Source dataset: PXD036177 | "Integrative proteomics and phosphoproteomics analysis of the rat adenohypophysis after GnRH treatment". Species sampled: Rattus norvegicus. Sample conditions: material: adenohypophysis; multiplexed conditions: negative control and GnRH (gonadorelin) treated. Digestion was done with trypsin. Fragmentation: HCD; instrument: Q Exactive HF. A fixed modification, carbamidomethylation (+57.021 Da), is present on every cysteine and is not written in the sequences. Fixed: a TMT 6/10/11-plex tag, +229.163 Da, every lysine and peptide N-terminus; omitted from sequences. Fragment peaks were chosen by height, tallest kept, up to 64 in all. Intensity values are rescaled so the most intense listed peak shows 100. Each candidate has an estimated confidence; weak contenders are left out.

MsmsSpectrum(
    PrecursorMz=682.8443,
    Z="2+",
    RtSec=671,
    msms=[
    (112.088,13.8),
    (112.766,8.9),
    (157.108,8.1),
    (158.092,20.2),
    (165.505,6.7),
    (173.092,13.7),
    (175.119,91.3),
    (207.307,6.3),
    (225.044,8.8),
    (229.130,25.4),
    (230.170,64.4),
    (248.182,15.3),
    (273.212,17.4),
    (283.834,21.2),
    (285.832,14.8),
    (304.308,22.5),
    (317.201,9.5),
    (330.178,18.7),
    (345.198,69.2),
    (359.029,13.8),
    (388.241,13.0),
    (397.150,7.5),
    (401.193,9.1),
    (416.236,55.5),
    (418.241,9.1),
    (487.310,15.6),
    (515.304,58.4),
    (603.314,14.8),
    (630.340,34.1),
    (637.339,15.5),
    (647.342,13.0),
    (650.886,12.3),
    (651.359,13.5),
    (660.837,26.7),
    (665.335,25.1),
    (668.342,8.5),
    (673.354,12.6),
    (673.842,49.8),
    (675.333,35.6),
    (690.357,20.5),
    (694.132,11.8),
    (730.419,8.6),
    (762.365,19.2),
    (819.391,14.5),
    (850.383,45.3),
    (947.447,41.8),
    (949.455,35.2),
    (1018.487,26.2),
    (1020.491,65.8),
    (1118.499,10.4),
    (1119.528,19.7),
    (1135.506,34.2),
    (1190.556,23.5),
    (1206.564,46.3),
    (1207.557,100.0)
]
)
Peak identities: y1 (175.119), y4 (418.241), y6 (603.314), y7 (690.357), y8 (850.383), y9 (949.455), y10 (1020.491), b1 (345.198), b2 (416.236), b3 (515.304), b4 (675.333), b5 (762.365), b6 (819.391), b7 (947.447), b8 (1018.487), b9 (1119.528), b10 (1190.556), y1-18 (157.108), y1-17 (158.092), y2-17 (229.130), y3-17 (330.178), a1 (317.201), a2 (388.241), a3 (487.310), a4 (647.342), parent-18^2 (673.842), AT internal (173.092), imm. R-17 (112.088), intact tag (230.170)
Best match: DAVCSGQATAR
ID confidence: 0.99
Other contenders: n/a
Modified residues: only the fixed ones; Monoisotopic mass: 1363.6717 Da; Mass error: +1.7 ppm; Backbone bonds with an ion: 10 of 10; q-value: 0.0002; Protein's organism: Rattus norvegicus